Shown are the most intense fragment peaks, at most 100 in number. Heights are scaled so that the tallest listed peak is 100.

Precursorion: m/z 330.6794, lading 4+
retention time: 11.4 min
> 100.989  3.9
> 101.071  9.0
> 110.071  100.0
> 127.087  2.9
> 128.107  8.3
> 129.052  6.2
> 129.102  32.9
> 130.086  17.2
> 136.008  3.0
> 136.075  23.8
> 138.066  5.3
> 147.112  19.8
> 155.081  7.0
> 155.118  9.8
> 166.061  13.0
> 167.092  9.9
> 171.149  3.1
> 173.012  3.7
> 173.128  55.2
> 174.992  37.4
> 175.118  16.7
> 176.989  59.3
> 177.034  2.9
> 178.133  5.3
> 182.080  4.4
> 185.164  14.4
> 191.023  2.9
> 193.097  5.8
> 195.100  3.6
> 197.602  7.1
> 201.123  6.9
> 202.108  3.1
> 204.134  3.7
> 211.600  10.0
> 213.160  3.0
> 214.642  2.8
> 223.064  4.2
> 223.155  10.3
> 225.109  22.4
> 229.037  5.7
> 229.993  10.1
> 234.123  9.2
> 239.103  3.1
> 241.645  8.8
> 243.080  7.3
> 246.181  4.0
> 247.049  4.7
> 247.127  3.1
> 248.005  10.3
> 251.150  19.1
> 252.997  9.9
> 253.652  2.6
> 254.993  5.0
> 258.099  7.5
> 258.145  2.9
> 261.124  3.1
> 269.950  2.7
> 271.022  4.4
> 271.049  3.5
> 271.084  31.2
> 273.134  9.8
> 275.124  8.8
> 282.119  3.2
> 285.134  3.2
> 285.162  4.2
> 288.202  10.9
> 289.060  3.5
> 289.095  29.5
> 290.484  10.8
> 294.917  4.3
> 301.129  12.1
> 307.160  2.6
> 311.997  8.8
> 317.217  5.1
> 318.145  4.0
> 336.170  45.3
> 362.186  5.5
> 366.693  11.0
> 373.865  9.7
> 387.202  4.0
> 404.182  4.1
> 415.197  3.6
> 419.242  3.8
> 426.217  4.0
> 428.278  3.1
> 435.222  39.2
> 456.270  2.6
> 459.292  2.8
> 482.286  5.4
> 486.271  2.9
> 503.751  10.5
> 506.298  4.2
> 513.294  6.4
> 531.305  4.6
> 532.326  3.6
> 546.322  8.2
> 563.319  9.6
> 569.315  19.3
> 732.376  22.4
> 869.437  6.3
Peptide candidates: {"TVLHHYSH[Carbamidomethyl]LR": "strong"}
Chemical formula: C59H90N20O15
Calculated mass: 1318.6895 Da
Mass error: -0.7 ppm
Cleavages seen: 8 of 9
Observed mass: 1318.688 Da
Fragment assignments: 110.071: immonium H, 136.075: immonium Y, 173.128: a2, 175.118: y1, 201.123: b2, 241.645: y3++, 285.162: y4++, 288.202: y2, 290.484: y6+++, 336.170: y7+++, 366.693: y5++, 373.865: y8+++, 426.217: y6-H2O++, 435.222: y6++, 482.286: y3, 503.751: y7++, 569.315: y4, 732.376: y5, 869.437: y6

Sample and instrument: Sample from Salmo salar. Experimental condition: material: blood serum. The peptides come from proteins digested with trypsin. Instrument: Q Exactive; fragmentation: HCD.